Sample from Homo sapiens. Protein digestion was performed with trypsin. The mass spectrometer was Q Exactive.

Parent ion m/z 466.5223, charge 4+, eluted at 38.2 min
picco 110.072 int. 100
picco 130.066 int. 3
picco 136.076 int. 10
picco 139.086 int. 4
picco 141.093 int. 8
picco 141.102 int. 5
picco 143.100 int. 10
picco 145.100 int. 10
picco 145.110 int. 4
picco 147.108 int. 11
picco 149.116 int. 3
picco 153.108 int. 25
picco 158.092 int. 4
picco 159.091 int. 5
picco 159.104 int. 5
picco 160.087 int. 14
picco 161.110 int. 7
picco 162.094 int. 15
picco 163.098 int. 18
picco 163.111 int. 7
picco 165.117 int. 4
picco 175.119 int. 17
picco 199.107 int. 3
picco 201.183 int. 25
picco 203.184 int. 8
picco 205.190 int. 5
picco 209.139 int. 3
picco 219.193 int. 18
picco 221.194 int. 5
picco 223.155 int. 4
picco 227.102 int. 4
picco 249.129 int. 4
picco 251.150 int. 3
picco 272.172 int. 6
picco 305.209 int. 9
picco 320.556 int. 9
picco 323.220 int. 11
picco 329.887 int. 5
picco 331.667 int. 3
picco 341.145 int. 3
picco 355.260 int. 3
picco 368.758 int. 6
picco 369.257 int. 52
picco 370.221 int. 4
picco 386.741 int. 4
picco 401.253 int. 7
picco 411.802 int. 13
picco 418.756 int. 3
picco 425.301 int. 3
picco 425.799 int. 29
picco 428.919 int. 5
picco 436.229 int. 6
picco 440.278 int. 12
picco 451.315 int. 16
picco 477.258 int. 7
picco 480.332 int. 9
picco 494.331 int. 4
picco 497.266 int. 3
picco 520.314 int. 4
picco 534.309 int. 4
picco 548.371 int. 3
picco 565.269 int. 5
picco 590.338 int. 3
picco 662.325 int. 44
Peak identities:
Imm-H: 110.07
b1++: 369.26
y5+: 662.33
b2++: 425.80
y1+: 175.12
tag ion: 305.21
b5+++: 401.25
y3+: 436.23
b3+++: 329.89
y4+: 565.27
int LH-CO: 223.16
y1-NH3+: 158.09
int PE: 227.10
b3++: 494.33
int PEN: 341.15
y5++: 331.67
int PE-CO: 199.11
int LH: 251.15
Best match: (+304.21)-K(+304.21)LHVDPENFR (prob. 0.99)
Elemental formula: C70[13C]14H135N23[15N]2O22 | Calculated mass: 1862.0624 Da | Mass error: -1.2 ppm | Share of listed intensity explained: 45% | Backbone bonds with an ion: 7 of 9 | Neutral mass: 1862.060 Da | Residues whose order the peaks leave open: V4-D5, N8-F9